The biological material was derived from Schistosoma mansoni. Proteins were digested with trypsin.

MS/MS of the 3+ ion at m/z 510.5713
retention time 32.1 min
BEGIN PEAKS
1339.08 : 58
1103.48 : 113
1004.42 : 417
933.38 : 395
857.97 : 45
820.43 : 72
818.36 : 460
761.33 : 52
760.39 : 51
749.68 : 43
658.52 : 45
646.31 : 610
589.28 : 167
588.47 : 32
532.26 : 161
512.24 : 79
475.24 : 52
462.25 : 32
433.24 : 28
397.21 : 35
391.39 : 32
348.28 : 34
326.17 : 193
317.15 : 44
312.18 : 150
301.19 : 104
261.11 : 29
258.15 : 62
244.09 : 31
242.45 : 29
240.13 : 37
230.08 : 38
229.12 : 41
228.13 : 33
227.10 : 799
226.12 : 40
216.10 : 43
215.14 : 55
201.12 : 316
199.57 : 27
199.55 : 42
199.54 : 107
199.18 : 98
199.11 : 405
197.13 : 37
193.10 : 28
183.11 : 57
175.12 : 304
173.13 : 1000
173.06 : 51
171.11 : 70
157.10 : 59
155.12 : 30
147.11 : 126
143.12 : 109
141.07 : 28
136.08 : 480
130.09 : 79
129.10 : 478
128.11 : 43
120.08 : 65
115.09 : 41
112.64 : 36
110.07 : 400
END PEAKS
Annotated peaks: y1 +R 175.12; y2 +H 312.18; y3 +Y 475.24; y4 +G 532.26; y5 +G 589.28; y6 +G 646.31; y7 +D 761.33; y8 +G 818.36; y9 +D 933.38; y10 +A 1004.42; y11 +V 1103.48; b2 +SL 201.12; b2-H2O 183.11; a2 173.13; VA-CO internal 143.12; VA internal 171.11; DG internal 173.06; PE-CO internal 199.11; PE internal 227.10; EV internal 229.12; GDG internal 230.08; ADG internal 244.09; PEV internal 326.17; PEVA internal 397.21; PEVAD internal 512.24; H immonium 110.07; Y immonium 136.08
Best hit: SLPEVADGDGGGYHR [0.99]
Chemical formula: C64H96N20O24
Bonds covered: 12 of 14
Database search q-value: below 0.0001
Measured neutral mass: 1528.692 Da
Order not fixed by the main ion series: S1-L2, P3-E4